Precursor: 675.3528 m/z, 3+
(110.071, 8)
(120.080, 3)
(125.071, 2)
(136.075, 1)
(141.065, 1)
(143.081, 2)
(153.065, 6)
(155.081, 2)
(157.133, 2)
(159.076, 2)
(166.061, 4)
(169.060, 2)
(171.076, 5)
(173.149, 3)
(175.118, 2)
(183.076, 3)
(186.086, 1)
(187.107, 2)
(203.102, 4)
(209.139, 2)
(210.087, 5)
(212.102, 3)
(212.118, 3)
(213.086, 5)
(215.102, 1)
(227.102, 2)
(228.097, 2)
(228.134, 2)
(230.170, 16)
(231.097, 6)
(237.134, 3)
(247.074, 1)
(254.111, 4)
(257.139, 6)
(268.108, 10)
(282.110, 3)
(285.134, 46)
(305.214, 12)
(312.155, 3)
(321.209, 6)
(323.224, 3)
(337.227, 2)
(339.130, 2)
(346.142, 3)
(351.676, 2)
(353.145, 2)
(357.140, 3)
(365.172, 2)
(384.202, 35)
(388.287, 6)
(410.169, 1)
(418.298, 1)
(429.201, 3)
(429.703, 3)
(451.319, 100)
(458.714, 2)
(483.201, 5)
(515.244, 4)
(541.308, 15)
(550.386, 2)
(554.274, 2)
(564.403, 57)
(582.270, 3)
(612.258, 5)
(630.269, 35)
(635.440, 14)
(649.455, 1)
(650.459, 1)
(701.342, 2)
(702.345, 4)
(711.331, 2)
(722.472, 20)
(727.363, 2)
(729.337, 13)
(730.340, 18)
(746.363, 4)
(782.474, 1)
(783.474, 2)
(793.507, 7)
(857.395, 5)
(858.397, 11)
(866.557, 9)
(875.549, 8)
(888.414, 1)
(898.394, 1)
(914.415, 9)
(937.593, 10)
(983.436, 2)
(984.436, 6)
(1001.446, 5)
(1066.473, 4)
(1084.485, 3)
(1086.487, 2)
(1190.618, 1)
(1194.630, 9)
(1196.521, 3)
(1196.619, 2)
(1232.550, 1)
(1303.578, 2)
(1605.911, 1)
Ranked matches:
  FHVMDVQGSTEASAIK(+304.21) (99%)
Elemental formula: C82[13C]7H143N21[15N]2O28S | Monoisotopic mass: 2023.0369 Da | Error: -0.2 ppm | Cleavages seen: 13 of 15 | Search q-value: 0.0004 | Source protein: Protein disulfide-isomerase A4 (Pdia4, P08003) | Residues: 364-379 | Species: Mus musculus | Neutral mass: 2023.037 Da
Peak identities:
* 451.32 = y1
* 564.40 = y2
* 635.44 = y3
* 722.47 = y4
* 793.51 = y5
* 285.13 = b2
* 384.20 = b3
* 515.24 = b4
* 630.27 = b5
* 729.34 = b6
* 365.17 = b6^2
* 857.40 = b7
* 429.20 = b7^2
* 914.42 = b8
* 1001.45 = b9
* 612.26 = b5-H2O
* 711.33 = b6-H2O
* 983.44 = b9-H2O
* 1084.49 = b10-H2O
* 257.14 = a2
* 701.34 = a6
* 141.07 = internal AS-H2O
* 159.08 = internal AS
* 186.09 = internal QG
* 187.11 = internal DV-CO
* 203.10 = internal TE-CO
* 209.14 = internal HV-CO
* 213.09 = internal TE-H2O
* 215.10 = internal DV
* 228.13 = internal VQ
* 231.10 = internal TE
* 237.13 = internal HV
* 247.07 = internal MD
* 346.14 = internal VMD
* 483.20 = internal HVMD
* 110.07 = immonium H
* 120.08 = immonium F
* 305.21 = cleaved tag
* 429.70 = b7^2 isotope

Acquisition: Origin (species): Mus musculus. Proteolysis: trypsin. Recorded on Orbitrap Fusion Lumos.